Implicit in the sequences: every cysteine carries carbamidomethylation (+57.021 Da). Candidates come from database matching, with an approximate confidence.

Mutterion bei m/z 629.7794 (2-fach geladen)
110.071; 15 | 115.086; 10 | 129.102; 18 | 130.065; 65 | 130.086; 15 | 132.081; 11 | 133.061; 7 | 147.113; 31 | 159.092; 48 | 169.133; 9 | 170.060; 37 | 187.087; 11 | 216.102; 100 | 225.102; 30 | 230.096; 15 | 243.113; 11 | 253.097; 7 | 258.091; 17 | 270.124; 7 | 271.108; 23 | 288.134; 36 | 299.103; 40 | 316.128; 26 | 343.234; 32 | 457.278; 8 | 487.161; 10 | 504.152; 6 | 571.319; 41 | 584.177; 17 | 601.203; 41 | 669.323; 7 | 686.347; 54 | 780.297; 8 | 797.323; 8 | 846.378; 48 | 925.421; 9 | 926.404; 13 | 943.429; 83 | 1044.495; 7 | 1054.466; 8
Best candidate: WEPCN(+0.98)NNPVK (prob. 90%) or WEPCNN(+0.98)NPVK (prob. 10%)
The site of the modification is ambiguous.
Calculated monoisotopic mass: 1257.5448 Da; Backbone bonds with an ion: 7 of 9; From protein: Myomesin-1 (MYOM1, P52179); Residues: 783-792; Organism: Homo sapiens; Neutral mass: 1257.544 Da; Order taken from the database: W1-E2, P8-V9
Peak labels for the leading candidate:
147.113 → y1 +K
343.234 → y3 +PV
457.278 → y4 +N
571.319 → y5 +N
686.347 → y6 +N(+0.98)
846.378 → y7 +C
943.429 → y8 +P
316.128 → b2 +WE
129.102 → y1-H2O
130.086 → y1-NH3
669.323 → y6-NH3
926.404 → y8-NH3
1054.466 → y9-H2O
288.134 → a2
230.096 → internal PC-CO
258.091 → internal PC
487.161 → internal PCN(+0.98)N
504.152 → internal CN(+0.98)NN
601.203 → internal PCN(+0.98)NN
159.092 → immonium W

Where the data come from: Source species: Homo sapiens. Conditions of this sample: clinical group: histologically normal; time: adult; material: heart; extract: basic reversed-phase peptide fractionation; method: basic reversed-phase fractionation, LTQ Orbitrap Elite; fraction: 17. Digestion enzyme: trypsin. Fragmentation was done with HCD.